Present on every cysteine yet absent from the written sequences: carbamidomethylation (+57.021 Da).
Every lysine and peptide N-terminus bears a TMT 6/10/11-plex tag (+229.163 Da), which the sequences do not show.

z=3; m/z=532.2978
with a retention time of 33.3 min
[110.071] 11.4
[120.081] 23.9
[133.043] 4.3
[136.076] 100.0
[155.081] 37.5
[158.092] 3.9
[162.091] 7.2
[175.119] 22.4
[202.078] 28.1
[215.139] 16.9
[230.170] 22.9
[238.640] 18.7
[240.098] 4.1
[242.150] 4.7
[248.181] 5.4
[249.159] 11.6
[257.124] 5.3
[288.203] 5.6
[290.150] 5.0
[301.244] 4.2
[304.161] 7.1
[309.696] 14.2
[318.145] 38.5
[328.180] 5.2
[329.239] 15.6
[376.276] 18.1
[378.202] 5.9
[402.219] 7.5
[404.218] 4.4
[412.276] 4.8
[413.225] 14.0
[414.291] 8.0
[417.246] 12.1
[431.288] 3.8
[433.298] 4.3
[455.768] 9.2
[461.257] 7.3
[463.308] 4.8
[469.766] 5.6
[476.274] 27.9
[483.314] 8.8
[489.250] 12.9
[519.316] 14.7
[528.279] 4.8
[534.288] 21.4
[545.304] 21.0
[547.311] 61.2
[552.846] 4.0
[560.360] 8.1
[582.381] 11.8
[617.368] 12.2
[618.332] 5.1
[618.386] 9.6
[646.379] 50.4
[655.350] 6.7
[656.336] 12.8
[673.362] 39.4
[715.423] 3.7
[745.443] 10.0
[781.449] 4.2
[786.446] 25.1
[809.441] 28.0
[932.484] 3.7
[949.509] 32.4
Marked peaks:
ion	m/z
Y immonium	136.08
y1-NH3	158.09
y1	175.12
intact tag	230.17
int. IQ	242.15
int. QQ	257.12
a1	301.24
y2	304.16
y5-H2O^2+	328.18
b1	329.24
b2-CH4SO	412.28
y3	417.25
b2	476.27
b3-CH4SO	483.31
a3	519.32
y4-NH3	528.28
y4	545.30
b3	547.31
b4-CH4SO	582.38
a4	618.39
b4	646.38
y5-H2O	655.35
y5-NH3	656.34
y5	673.36
b5-CH4SO	745.44
a5	781.45
y6	786.45
b5	809.44
y7-NH3	932.48
y7	949.51
Sequences that fit: {"VM[Oxidation]AVYIQQLER": "high, 99%"}
PTMs: oxidation on M2
Molecular formula: C68[13C]4H120N17[15N]O20S
Theoretical neutral mass: 1593.8752 Da
Matched intensity: 60%
Backbone bonds with an ion: 10 of 10

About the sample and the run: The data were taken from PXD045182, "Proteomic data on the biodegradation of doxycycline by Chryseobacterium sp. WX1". This one is from Chryseobacterium sp. P567. Conditions of this sample: strain: WX1; material: cells; time: 24 h; medium: doxycycline degradation medium. Proteins were cut into peptides with trypsin. Precursors were fragmented using HCD; instrument: Orbitrap Exploris 480.